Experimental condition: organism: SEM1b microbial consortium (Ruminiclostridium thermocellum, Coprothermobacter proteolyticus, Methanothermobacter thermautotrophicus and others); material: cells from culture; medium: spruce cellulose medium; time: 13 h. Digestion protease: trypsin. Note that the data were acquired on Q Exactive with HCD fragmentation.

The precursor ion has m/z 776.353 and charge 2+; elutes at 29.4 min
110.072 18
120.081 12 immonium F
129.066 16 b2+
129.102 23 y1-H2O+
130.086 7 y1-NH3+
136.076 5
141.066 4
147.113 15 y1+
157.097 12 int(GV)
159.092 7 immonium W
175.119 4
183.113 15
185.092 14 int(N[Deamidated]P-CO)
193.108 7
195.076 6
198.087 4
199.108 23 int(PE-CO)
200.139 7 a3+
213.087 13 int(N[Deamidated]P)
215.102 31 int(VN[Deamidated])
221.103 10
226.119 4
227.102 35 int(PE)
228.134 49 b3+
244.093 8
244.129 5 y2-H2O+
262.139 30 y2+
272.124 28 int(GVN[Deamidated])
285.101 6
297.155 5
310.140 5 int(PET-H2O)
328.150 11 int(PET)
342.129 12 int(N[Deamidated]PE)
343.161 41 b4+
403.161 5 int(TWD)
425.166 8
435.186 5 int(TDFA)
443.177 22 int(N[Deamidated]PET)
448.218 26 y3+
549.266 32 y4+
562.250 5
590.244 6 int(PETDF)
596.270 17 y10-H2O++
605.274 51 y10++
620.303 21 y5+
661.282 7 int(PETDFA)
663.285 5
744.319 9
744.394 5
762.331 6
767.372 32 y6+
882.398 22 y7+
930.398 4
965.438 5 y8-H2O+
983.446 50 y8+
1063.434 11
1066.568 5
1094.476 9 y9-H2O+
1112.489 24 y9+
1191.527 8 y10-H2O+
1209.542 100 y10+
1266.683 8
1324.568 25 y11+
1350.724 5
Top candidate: AGVN[Deamidated]PETDFATWDK, probability 0.99
Modified residues: deamidation on N4; Molecular formula: C69H98N16O25; Matched intensity: 84%; Bond coverage: 12 of 13; Protein: Extracellular solute-binding protein family 1 (Cthe_1020, A3DE73); Location: 177-190; Order taken from the database: A1-G2